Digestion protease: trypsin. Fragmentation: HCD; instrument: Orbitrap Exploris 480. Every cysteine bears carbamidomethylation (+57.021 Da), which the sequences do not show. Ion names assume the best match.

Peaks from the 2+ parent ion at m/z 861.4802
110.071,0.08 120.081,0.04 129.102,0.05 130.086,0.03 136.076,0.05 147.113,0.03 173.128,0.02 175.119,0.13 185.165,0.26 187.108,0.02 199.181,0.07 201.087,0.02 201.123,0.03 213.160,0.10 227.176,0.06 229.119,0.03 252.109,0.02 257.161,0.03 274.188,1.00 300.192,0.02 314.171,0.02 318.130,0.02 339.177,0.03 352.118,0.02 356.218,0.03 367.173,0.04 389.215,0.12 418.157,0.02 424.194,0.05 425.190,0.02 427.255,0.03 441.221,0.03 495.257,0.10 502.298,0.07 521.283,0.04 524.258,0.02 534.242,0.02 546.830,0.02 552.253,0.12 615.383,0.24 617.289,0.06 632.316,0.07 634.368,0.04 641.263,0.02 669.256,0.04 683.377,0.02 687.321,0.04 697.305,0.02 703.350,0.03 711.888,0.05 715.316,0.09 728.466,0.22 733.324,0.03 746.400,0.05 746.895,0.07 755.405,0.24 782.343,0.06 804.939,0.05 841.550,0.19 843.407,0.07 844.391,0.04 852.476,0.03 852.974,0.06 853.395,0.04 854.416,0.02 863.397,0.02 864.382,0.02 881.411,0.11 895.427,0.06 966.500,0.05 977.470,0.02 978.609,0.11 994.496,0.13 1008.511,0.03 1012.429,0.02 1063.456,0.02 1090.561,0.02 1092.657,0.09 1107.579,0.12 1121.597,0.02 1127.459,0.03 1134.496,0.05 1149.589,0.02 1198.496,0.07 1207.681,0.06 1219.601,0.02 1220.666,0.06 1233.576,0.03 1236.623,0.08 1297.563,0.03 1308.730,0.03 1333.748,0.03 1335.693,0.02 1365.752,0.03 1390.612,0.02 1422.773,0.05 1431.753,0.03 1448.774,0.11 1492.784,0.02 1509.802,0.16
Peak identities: [(175.12, "y1"), (274.19, "y2"), (389.22, "y3"), (502.30, "y4"), (615.38, "y5"), (728.47, "y6"), (841.55, "y7"), (978.61, "y8"), (1092.66, "y9"), (546.83, "y9(2+)"), (1207.68, "y10"), (1308.73, "y11"), (1365.75, "y12"), (683.38, "y12(2+)"), (1422.77, "y13"), (711.89, "y13(2+)"), (1509.80, "y14"), (755.41, "y14(2+)"), (804.94, "y15(2+)"), (213.16, "b2"), (300.19, "b3"), (881.41, "b9"), (994.50, "b10"), (1107.58, "b11"), (1220.67, "b12"), (1333.75, "b13"), (1448.77, "b14"), (257.16, "y2-NH3"), (1492.78, "y14-NH3"), (746.40, "y14-H2O(2+)"), (746.90, "y14-NH3(2+)"), (863.40, "b9-H2O"), (864.38, "b9-NH3"), (977.47, "b10-NH3"), (1090.56, "b11-NH3"), (1431.75, "b14-NH3"), (185.17, "a2"), (966.50, "a10"), (852.48, "precursor-H2O(2+)"), (852.97, "precursor-NH3(2+)"), (187.11, "internal-VS"), (201.12, "internal-LD-CO"), (229.12, "internal-LD"), (252.11, "internal-NH"), (110.07, "imm(H)")]
Putative IDs: {"LVSGGTDNHLLLLDVR": "50%", "LVSGGTDNHLILIDVR": "50%"}
The I/L forms fit the peaks equally well.
Measured neutral mass: 1720.946 Da
Probably mixed in: LLEAVADTDEELMM(+15.99)K (2+, m/z 862.41): y1 147.11, b2 227.18, b3 356.22, y3 425.19, b4 427.26, y8 1012.43, y9 1127.46, y10 1198.50, y11 1297.56